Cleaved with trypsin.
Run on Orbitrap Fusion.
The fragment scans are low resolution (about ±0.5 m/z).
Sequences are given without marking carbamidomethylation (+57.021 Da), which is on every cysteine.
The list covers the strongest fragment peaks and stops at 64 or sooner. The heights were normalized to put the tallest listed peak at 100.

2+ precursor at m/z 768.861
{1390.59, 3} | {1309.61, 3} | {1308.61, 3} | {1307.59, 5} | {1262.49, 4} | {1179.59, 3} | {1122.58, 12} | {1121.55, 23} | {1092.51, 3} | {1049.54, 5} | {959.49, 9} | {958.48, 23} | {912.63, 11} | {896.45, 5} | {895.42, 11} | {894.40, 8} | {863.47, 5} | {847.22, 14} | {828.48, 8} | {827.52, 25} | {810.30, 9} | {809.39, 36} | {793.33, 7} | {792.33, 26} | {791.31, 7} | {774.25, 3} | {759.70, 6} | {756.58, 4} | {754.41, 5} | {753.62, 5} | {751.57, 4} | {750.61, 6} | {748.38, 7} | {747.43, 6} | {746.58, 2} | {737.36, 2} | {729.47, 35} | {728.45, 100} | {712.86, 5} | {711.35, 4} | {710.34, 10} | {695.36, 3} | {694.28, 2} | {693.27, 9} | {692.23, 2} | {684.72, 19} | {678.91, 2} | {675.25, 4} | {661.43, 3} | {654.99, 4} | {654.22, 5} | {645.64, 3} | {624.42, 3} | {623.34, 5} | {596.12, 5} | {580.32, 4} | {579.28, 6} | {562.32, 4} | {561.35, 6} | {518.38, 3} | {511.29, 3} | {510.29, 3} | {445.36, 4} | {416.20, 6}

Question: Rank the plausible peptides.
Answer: NDGEYMVPWGLQK, probability 0.99

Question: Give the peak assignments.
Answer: {"y4+": 445.36, "y6+": 728.45, "y7+": 827.52, "y8+": 958.48, "y9+": 1121.55, "y11+": 1307.59, "b4+": 416.20, "b5+": 579.28, "b6+": 710.34, "b7+": 809.39, "b9+": 1092.51, "b11+": 1262.49, "b12+": 1390.59, "b6-H2O+": 692.23, "b6-NH3+": 693.27, "b7-H2O+": 791.31, "b7-NH3+": 792.33, "b6-NH3+ isotope": 694.28, "y6+ isotope": 729.47, "b7-NH3+ isotope": 793.33, "b7+ isotope": 810.30, "y7+ isotope": 828.48, "y8+ isotope": 959.49, "y9+ isotope": 1122.58, "y11+ isotope": 1308.61}